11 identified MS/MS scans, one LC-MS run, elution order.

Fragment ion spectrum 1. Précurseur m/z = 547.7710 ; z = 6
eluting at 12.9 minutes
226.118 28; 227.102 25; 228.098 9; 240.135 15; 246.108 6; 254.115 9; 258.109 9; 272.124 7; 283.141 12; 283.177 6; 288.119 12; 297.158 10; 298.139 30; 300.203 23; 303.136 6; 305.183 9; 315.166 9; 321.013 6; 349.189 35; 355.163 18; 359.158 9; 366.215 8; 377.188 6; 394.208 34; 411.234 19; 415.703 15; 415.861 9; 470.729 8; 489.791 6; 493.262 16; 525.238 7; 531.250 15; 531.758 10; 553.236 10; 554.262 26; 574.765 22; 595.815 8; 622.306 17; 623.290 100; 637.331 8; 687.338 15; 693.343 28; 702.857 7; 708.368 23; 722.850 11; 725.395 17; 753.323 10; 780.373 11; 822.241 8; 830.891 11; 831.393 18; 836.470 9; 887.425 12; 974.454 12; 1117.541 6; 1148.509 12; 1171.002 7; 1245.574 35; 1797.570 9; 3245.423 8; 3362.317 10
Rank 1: KGPQPEAKPAEGSSGTVTDAKPSSSGHAETSSAK
Conf.: very strong, 99%
Runners-up: none close
Formula: C135H221N41O54 | Matched intensity: 76% | Bond coverage: 20 of 33 | Order not shown by the fragments: K1-P3, P5-E6, P9-G12, S13-V17, T30-S31, S32-K34
Labelled peaks: 226.118 [internal-PQ], 227.102 [internal-PE], 228.098 [internal-SGT-H2O], 246.108 [internal-SGT], 254.115 [internal-PSS-H2O], 258.109 [internal-AEG], 272.124 [internal-PSS], 283.141 [internal-GPQ], 283.177 [b3], 288.119 [internal-TDA], 298.139 [internal-PEA], 305.183 [y3], 315.166 [internal-DAK], 355.163 [internal-QPE], 359.158 [internal-PSSS], 394.208 [b4-NH3], 411.234 [b4], 415.703 [y8(2+)], 415.861 [y13(3+)], 493.262 [y5], 531.250 [y11(2+)], 553.236 [internal-PSSSGH], 554.262 [y17(3+)], 574.765 [y12(2+)], 595.815 [b12(2+)], 622.306 [y6], 623.290 [y13(2+)], 637.331 [b6], 687.338 [y14(2+)], 693.343 [y7], 708.368 [b7], 722.850 [y15(2+)], 780.373 [y16(2+)], 830.891 [y17(2+)], 831.393 [y17(2+)+i], 836.470 [b8], 887.425 [y9], 974.454 [y10], 1148.509 [y12], 1245.574 [y13]

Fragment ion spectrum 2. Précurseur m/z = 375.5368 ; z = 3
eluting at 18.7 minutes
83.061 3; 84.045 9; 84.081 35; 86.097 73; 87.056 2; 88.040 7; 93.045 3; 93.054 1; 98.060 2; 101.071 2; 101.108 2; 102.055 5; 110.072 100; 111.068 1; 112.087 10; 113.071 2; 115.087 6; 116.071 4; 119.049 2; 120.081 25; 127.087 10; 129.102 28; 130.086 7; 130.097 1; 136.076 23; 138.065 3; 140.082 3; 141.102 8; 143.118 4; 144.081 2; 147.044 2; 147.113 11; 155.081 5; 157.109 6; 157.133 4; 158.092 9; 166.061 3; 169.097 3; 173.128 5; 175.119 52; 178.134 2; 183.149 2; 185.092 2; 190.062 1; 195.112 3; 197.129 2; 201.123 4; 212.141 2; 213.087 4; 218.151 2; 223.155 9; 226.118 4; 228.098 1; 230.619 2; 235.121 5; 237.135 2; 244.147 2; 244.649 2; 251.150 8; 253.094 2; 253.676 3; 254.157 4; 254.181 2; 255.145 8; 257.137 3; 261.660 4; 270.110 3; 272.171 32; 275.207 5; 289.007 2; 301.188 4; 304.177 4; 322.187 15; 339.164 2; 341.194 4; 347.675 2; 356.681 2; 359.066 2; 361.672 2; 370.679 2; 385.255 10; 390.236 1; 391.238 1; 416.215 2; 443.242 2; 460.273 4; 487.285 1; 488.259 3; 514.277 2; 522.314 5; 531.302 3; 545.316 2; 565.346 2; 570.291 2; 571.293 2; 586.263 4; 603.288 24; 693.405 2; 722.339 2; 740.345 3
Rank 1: RPSFDHIPR
Conf.: very strong, 99%
Runners-up: none close
Formula: C50H77N17O13 | Matched intensity: 56% | Bond coverage: 6 of 8 | Order not shown by the fragments: R1-S3
Labelled peaks: 86.097 [imm L/I], 88.040 [imm D], 110.072 [imm H], 112.087 [imm R-NH3], 120.081 [imm F], 157.109 [y1-H2O], 158.092 [y1-NH3], 175.119 [y1], 185.092 [internal-PS], 223.155 [internal-HI-CO], 237.135 [b2-NH3], 251.150 [internal-HI], 253.094 [internal-DH], 255.145 [y2-NH3], 261.660 [y4(2+)], 272.171 [y2], 341.194 [b3], 361.672 [b6-H2O(2+)], 370.679 [b6(2+)], 385.255 [y3], 488.259 [b4], 522.314 [y4], 586.263 [b5-NH3], 603.288 [b5], 722.339 [b6-H2O], 740.345 [b6]

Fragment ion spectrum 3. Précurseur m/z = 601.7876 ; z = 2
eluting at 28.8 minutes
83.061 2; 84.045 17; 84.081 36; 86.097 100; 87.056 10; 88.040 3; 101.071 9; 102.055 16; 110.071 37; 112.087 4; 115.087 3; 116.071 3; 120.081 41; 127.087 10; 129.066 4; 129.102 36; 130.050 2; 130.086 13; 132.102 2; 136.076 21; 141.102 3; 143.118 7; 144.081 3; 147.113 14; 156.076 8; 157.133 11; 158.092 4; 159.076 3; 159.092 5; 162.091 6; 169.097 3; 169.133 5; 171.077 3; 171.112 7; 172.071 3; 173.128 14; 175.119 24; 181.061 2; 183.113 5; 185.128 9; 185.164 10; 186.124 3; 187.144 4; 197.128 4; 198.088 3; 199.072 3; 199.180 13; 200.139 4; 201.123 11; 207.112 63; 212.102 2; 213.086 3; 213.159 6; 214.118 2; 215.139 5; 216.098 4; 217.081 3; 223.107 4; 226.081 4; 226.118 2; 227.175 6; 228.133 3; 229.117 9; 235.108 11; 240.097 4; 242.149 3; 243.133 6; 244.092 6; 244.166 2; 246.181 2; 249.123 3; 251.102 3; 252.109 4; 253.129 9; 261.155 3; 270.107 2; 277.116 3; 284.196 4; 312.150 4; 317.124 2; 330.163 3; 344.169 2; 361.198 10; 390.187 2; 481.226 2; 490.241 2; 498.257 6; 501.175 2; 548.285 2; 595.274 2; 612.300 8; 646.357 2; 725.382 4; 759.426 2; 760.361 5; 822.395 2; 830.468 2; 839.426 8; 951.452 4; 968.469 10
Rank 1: SFENLNHWR
Conf.: very strong, 99%
Runners-up: none close
Formula: C54H75N17O15 | Matched intensity: 50% | Bond coverage: 7 of 8 | Order not shown by the fragments: S1-F2
Labelled peaks: 84.045 [imm E-H2O], 86.097 [imm L/I], 87.056 [imm N], 102.055 [imm E], 110.071 [imm H], 112.087 [imm R-NH3], 120.081 [imm F], 158.092 [y1-NH3], 159.092 [imm W], 175.119 [y1], 200.139 [internal-NL-CO], 207.112 [a2], 216.098 [internal-EN-CO], 226.081 [internal-EN-H2O], 228.133 [internal-NL], 235.108 [b2], 244.092 [internal-EN], 249.123 [internal-FE-CO], 252.109 [internal-NH], 277.116 [internal-FE], 344.169 [y2-NH3], 361.198 [y2], 481.226 [y3-NH3], 498.257 [y3], 595.274 [y4-NH3], 612.300 [y4], 725.382 [y5], 822.395 [y6-NH3], 839.426 [y6], 968.469 [y7]

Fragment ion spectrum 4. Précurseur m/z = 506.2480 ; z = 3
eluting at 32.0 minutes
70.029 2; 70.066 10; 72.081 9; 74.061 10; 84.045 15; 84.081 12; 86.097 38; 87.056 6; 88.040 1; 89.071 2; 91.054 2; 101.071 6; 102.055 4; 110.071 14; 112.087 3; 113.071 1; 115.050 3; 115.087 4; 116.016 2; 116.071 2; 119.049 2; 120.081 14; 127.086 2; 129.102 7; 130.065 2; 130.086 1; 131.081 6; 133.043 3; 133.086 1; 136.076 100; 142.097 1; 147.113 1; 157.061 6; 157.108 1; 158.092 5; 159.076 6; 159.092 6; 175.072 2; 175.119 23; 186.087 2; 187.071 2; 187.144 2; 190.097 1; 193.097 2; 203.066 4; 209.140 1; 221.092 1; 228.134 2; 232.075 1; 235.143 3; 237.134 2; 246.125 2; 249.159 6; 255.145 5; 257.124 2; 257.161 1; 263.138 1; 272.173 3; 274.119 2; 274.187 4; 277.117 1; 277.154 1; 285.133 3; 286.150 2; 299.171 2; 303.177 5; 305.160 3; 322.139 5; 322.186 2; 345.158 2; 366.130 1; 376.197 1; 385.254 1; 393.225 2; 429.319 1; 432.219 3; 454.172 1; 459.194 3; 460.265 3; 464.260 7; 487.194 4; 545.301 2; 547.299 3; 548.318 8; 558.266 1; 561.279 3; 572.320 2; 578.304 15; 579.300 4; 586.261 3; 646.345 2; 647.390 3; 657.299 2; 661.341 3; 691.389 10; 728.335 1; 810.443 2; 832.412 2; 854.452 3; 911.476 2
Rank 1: SDFHVAAQNSWVR
Conf.: very strong, 99%
Runners-up: none close
Formula: C67H97N21O20 | Matched intensity: 28% | Bond coverage: 10 of 12 | Order not shown by the fragments: S1-D2, F3-H4
Labelled peaks: 72.081 [imm V], 84.045 [imm Q-NH3], 87.056 [imm N], 88.040 [imm D], 101.071 [imm Q], 110.071 [imm H], 112.087 [imm R-NH3], 120.081 [imm F], 157.108 [y1-H2O], 158.092 [y1-NH3], 159.092 [imm W], 175.072 [a2], 175.119 [y1], 203.066 [b2], 257.161 [y2-NH3], 274.187 [y2], 322.139 [a3], 460.265 [y3], 487.194 [b4], 547.299 [y4], 558.266 [a5], 586.261 [b5], 657.299 [b6], 661.341 [y5], 728.335 [b7]
Apparently also in the isolation window: TGYINAAFR (2+), giving 159.076 [b2], 322.186 [y2], 393.225 [y3], 464.260 [y4], 578.304 [y5], 691.389 [y6], 854.452 [y7], 911.476 [y8]

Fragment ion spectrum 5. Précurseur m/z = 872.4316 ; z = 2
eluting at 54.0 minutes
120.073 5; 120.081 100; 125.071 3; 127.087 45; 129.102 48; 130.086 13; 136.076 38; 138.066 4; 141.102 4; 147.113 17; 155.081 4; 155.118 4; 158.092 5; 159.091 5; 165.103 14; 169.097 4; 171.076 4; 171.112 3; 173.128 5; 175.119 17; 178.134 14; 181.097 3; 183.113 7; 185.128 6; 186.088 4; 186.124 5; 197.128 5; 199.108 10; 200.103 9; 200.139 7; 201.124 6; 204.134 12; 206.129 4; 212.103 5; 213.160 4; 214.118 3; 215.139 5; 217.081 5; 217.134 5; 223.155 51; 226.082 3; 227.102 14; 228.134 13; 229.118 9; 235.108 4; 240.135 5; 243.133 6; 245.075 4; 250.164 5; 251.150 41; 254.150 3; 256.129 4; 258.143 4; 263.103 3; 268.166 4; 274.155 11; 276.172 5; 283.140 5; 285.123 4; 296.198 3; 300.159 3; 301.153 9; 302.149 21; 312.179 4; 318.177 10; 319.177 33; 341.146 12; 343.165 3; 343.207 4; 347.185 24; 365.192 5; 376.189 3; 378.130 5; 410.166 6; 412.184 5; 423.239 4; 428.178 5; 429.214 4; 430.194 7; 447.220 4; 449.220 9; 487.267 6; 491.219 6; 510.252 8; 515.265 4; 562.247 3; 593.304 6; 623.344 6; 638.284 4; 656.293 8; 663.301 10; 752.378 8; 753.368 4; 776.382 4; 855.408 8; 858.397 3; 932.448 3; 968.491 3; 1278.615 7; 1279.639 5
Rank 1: HLNLDFDLITDENGK
Conf.: very strong, 99%
Runners-up: none close
Formula: C76H118N20O27 | Matched intensity: 41% | Bond coverage: 10 of 14 | Order not shown by the fragments: H1-L2, L4-D5, F6-L8
Labelled peaks: 120.081 [imm F], 129.102 [y1-H2O], 130.086 [y1-NH3], 147.113 [y1], 186.124 [y2-H2O], 204.134 [y2], 223.155 [a2], 251.150 [b2], 301.153 [y3-NH3], 318.177 [y3], 347.185 [b3-H2O], 365.192 [b3], 376.189 [internal-LDF], 378.130 [internal-DFD], 429.214 [y4-H2O], 430.194 [y4-NH3], 447.220 [y4], 562.247 [y5], 593.304 [b5], 663.301 [y6], 776.382 [y7], 968.491 [b8], 1279.639 [b11-H2O]

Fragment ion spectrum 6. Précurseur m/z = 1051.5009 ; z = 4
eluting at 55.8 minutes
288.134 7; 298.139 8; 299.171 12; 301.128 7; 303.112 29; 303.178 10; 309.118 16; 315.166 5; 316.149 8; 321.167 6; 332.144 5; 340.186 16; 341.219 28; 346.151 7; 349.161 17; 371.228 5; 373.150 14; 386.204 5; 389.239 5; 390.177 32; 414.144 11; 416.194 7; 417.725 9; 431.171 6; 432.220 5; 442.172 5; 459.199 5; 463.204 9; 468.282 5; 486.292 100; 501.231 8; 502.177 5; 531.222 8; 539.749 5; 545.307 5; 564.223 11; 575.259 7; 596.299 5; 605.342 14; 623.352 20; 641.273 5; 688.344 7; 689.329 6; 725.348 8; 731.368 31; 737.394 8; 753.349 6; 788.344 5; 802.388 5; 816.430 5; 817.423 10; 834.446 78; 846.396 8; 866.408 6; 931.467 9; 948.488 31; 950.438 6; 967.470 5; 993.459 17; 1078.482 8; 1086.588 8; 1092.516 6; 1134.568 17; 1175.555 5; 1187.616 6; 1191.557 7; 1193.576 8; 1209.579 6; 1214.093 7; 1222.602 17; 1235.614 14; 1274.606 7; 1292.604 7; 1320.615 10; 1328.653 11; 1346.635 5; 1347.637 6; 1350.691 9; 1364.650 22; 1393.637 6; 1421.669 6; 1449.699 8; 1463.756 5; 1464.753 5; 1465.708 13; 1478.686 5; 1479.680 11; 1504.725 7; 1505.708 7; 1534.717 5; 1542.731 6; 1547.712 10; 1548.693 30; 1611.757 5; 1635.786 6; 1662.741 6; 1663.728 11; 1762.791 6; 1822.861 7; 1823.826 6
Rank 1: FNQC[Carbamidomethyl]QLDTINALEPDHRVESEAGLTETWNPNHPELK
Conf.: strong, 90%
Runners-up: none close
Formula: C181H276N52O62S | Matched intensity: 52% | Bond coverage: 14 of 35 | Order not shown by the fragments: F1-Q3, C4-A11, L12-E13, P14-D15, H16-L24, E34-K36
Labelled peaks: 288.134 [internal-TW], 298.139 [internal-VES-H2O], 299.171 [internal-INA], 301.128 [internal-WN], 316.149 [internal-VES], 332.144 [internal-TET], 340.186 [internal-LEP], 349.161 [internal-PNH], 371.228 [y3-H2O], 373.150 [b3-NH3], 389.239 [y3], 390.177 [b3], 417.725 [y7(2+)], 463.204 [internal-NPNH], 468.282 [y4-H2O], 486.292 [y4], 531.222 [internal-ETWN], 575.259 [internal-PNHPE], 605.342 [y5-H2O], 623.352 [y5], 688.344 [internal-PNHPEL], 737.394 [y6], 816.430 [y7-H2O], 817.423 [y7-NH3], 834.446 [y7], 931.467 [y8-NH3], 948.488 [y8], 1134.568 [y9], 1175.555 [b20-H2O(2+)], 1214.093 [y21-NH3(2+)], 1222.602 [y21(2+)], 1235.614 [y10], 1346.635 [y11-H2O], 1347.637 [y11-NH3], 1364.650 [y11], 1449.699 [y25(2+)], 1465.708 [y12], 1547.712 [b13]

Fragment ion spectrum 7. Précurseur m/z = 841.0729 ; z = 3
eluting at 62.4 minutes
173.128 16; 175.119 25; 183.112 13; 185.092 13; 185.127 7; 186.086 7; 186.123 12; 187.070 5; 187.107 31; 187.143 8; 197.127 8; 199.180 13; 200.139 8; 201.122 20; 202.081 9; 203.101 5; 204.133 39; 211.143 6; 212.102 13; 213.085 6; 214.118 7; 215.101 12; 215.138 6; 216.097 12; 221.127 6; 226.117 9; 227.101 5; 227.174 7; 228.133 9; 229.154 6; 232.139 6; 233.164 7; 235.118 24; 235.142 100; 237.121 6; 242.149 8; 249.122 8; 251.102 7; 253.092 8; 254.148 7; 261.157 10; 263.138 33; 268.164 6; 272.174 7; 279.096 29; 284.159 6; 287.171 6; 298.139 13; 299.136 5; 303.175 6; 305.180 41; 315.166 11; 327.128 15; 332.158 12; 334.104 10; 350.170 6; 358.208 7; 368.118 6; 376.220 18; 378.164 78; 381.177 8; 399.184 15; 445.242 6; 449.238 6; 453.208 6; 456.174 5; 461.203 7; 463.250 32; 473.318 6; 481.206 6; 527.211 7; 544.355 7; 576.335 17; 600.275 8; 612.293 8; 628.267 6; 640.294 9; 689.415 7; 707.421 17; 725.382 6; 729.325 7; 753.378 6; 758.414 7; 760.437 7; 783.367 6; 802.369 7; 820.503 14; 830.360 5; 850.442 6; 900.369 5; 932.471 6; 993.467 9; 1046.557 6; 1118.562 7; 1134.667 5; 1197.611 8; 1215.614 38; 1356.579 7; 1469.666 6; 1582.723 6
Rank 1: VYDVTTFLDDHPGGDEALLSATGK
Conf.: strong, 90%
Runners-up: none close
Formula: C111H169N27O40 | Matched intensity: 62% | Bond coverage: 11 of 23 | Order not shown by the fragments: V1-Y2, V4-L8, D9-H11, G13-A17, G23-K24
Labelled peaks: 173.128 [internal-VT-CO], 183.112 [internal-VT-H2O], 185.092 [internal-TT-H2O], 185.127 [internal-AL], 186.123 [y2-H2O], 187.107 [y2-NH3], 199.180 [internal-LL-CO], 201.122 [internal-VT], 203.101 [internal-TT], 204.133 [y2], 212.102 [internal-PGG], 215.101 [internal-DV], 221.127 [internal-TF-CO], 227.174 [internal-LL], 233.164 [internal-FL-CO], 235.118 [internal-HP], 235.142 [a2], 249.122 [internal-TF], 251.102 [internal-YD-CO], 253.092 [internal-DH], 261.157 [internal-FL], 263.138 [b2], 279.096 [internal-YD], 287.171 [y3-H2O], 305.180 [y3], 327.128 [internal-PGGD], 350.170 [a3], 358.208 [y4-H2O], 368.118 [internal-DDH], 376.220 [y4], 378.164 [b3], 445.242 [y5-H2O], 449.238 [internal-VTTF], 456.174 [internal-PGGDE], 463.250 [y5], 527.211 [internal-PGGDEA], 576.335 [y6], 689.415 [y7], 1118.562 [y12], 1197.611 [y13-H2O], 1215.614 [y13], 1582.723 [y16]

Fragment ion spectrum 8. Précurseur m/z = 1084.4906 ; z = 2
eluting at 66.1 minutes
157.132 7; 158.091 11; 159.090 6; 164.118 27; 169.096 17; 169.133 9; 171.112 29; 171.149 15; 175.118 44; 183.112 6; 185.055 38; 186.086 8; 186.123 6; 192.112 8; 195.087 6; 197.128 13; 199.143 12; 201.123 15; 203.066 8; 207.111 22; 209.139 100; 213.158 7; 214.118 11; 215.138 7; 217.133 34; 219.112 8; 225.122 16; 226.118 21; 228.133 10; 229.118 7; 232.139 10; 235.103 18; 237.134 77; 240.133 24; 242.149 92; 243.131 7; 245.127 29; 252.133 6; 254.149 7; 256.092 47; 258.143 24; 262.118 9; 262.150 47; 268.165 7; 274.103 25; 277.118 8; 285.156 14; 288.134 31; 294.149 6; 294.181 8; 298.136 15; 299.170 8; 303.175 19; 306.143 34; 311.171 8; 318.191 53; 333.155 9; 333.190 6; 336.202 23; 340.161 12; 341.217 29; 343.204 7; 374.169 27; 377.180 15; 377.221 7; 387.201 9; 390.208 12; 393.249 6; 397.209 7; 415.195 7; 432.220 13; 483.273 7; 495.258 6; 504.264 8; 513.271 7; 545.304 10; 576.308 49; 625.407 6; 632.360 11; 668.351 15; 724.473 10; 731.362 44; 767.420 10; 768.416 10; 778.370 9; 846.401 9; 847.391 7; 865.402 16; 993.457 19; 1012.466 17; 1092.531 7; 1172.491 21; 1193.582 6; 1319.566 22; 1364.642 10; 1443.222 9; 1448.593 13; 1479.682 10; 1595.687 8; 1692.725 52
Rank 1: VASFAPFEFC[Carbamidomethyl]FSSDSVGGTR
Conf.: very strong, 99%
Runners-up: none close
Formula: C97H138N24O31S | Matched intensity: 28% | Bond coverage: 14 of 19 | Order not shown by the fragments: V1-A2, F4-A5, S13-D14, S15-V16, G18-T19
Labelled peaks: 158.091 [y1-NH3], 171.112 [b2], 175.118 [y1], 214.118 [internal-VGG], 240.133 [b3-H2O], 258.143 [b3], 288.134 [internal-ASF-H2O], 306.143 [internal-ASF], 333.190 [y3], 374.169 [internal-PFE], 377.180 [internal-ASFA], 387.201 [b4-H2O], 390.208 [y4], 576.308 [y6], 778.370 [y8], 847.391 [y9-H2O], 865.402 [y9], 1012.466 [y10], 1172.491 [y11], 1319.566 [y12], 1448.593 [y13], 1595.687 [y14], 1692.725 [y15]

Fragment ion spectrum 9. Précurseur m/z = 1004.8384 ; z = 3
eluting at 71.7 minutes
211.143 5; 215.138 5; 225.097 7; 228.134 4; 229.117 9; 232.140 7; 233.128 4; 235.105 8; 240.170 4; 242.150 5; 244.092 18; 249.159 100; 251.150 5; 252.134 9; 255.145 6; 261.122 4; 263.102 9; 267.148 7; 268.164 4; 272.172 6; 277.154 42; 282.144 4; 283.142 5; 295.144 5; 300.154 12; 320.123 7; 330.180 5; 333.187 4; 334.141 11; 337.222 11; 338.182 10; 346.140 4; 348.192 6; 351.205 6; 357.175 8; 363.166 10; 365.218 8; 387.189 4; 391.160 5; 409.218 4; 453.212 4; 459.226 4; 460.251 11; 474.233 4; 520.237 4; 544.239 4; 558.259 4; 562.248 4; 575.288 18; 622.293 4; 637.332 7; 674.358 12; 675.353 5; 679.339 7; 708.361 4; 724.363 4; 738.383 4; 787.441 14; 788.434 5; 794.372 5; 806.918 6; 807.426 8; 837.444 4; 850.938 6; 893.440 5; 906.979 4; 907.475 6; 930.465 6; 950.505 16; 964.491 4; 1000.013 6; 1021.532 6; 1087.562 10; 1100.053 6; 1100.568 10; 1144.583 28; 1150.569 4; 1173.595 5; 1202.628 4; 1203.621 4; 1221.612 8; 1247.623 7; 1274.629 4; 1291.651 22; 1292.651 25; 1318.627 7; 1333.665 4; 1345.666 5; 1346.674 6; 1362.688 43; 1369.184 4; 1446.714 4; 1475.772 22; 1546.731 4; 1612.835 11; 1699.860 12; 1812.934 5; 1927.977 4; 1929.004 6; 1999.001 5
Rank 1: YLAGDFFSLADLSHLAFGHYLVNQTGR
Conf.: very strong, 99%
Runners-up: none close
Formula: C140H202N36O39 | Matched intensity: 68% | Bond coverage: 20 of 26 | Order not shown by the fragments: Y1-L2, G4-D5, F7-L9, N23-Q24, G26-R27
Labelled peaks: 225.097 [internal-SH], 229.117 [internal-DL], 232.140 [y2], 235.105 [internal-FS], 242.150 [internal-LAG], 244.092 [internal-AGD], 249.159 [a2], 251.150 [internal-HL], 263.102 [internal-DF], 267.148 [internal-FF-CO], 277.154 [b2], 295.144 [internal-FF], 300.154 [internal-LAD], 320.123 [internal-GDF], 330.180 [b3-H2O], 333.187 [y3], 338.182 [internal-LSH], 348.192 [b3], 357.175 [internal-LAGD], 387.189 [internal-SLAD], 391.160 [internal-AGDF], 409.218 [internal-SHLA], 520.237 [b5], 558.259 [y5-NH3], 575.288 [y5], 674.358 [y6], 738.383 [y13(2+)], 787.441 [y7], 806.918 [y14(2+)], 807.426 [y14(2+)+i], 906.979 [y16(2+)], 907.475 [y16(2+)+i], 950.505 [y8], 964.491 [y17(2+)], 1000.013 [y18(2+)], 1087.562 [y9], 1144.583 [y10], 1173.595 [y21(2+)], 1274.629 [y11-NH3], 1291.651 [y11], 1292.651 [y11+i], 1345.666 [y12-NH3], 1346.674 [y12-NH3+i], 1362.688 [y12], 1475.772 [y13], 1612.835 [y14], 1699.860 [y15], 1812.934 [y16], 1927.977 [y17], 1999.001 [y18]

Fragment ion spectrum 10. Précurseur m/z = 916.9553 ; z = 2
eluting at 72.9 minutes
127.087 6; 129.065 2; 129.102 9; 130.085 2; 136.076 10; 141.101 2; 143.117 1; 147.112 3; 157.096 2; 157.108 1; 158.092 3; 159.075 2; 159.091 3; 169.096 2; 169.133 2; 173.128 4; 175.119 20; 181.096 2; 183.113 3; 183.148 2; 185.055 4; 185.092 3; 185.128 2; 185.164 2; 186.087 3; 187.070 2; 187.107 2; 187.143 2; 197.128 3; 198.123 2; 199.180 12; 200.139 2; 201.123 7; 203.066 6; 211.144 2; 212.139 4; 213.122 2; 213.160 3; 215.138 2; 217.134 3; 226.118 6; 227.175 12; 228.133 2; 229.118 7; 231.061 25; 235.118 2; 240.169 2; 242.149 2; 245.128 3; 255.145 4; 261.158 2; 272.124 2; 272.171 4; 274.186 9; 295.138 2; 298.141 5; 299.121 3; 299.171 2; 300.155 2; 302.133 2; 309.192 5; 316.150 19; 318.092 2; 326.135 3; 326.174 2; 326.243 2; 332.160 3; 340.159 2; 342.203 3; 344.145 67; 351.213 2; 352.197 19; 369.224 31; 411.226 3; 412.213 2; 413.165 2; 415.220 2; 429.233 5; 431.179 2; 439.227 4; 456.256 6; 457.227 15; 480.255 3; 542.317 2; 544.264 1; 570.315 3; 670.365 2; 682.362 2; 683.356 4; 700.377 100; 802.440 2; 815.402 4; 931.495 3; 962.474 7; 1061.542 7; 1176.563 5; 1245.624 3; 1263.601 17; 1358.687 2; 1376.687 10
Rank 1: DDLLLSDVFDPFSPPR
Conf.: very strong, 99%
Runners-up: none close
Formula: C84H125N19O27 | Matched intensity: 74% | Bond coverage: 13 of 15 | Order not shown by the fragments: P11-F12
Labelled peaks: 157.096 [internal-SP-CO], 157.108 [y1-H2O], 158.092 [y1-NH3], 173.128 [internal-LS-CO], 175.119 [y1], 183.113 [internal-LS-H2O], 185.092 [internal-SP], 199.180 [internal-LL-CO], 201.123 [internal-LS], 203.066 [a2], 217.134 [internal-PF-CO], 227.175 [internal-LL], 229.118 [internal-DL], 231.061 [b2], 245.128 [internal-PF], 255.145 [y2-NH3], 272.171 [y2], 302.133 [internal-SDV], 316.150 [a3], 326.135 [b3-H2O], 332.160 [internal-PFS], 342.203 [internal-DLL], 344.145 [b3], 351.213 [y3-H2O], 352.197 [y3-NH3], 369.224 [y3], 415.220 [internal-LSDV], 429.233 [a4], 456.256 [y4], 457.227 [b4], 542.317 [a5], 570.315 [b5], 682.362 [y6-H2O], 683.356 [y6-NH3], 700.377 [y6], 815.402 [y7], 962.474 [y8], 1061.542 [y9], 1176.563 [y10], 1263.601 [y11], 1358.687 [y12-H2O], 1376.687 [y12]

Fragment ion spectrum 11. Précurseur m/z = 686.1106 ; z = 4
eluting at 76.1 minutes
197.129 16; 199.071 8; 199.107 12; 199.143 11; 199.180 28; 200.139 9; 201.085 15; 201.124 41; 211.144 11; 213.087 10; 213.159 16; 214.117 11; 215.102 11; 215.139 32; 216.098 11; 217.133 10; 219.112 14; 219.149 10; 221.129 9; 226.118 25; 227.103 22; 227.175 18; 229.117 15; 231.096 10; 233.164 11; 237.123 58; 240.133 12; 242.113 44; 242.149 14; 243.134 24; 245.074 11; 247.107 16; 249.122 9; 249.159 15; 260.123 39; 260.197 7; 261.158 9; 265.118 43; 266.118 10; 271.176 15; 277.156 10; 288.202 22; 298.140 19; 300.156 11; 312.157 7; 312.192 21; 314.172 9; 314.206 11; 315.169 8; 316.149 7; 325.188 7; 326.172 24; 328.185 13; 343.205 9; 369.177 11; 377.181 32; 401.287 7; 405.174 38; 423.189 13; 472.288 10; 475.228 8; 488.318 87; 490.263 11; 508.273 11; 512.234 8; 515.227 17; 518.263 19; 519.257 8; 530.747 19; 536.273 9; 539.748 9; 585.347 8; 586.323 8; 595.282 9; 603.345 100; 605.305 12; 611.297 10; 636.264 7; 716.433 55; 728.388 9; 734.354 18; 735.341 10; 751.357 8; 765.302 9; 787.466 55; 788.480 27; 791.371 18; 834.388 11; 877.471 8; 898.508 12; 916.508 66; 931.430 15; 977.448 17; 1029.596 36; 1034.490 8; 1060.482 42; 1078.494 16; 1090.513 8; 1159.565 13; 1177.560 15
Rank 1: SATYLPEVAAHEGWTVIEAIDSLIR
Conf.: strong, 90%
Runners-up: none close
Formula: C124H193N31O39 | Matched intensity: 41% | Bond coverage: 11 of 24 | Order not shown by the fragments: S1-T3, P6-V16, I24-R25
Labelled peaks: 242.113 [b3-H2O], 242.149 [internal-VAA], 260.123 [b3], 271.176 [y2-NH3], 288.202 [y2], 298.140 [internal-IDS-H2O], 300.156 [internal-EVA], 314.172 [internal-IEA], 314.206 [internal-TVI], 316.149 [internal-IDS], 326.172 [internal-PEV], 401.287 [y3], 405.174 [b4-H2O], 423.189 [b4], 488.318 [y4], 508.273 [a5], 518.263 [b5-H2O], 536.273 [b5], 586.323 [y5-NH3], 603.345 [y5], 605.305 [internal-PEVAAH], 716.433 [y6], 728.388 [y13-NH3(2+)], 787.466 [y7], 898.508 [y8-H2O], 916.508 [y8], 1029.596 [y9]

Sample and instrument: The peptides result from digestion with trypsin. Fragmentation: HCD.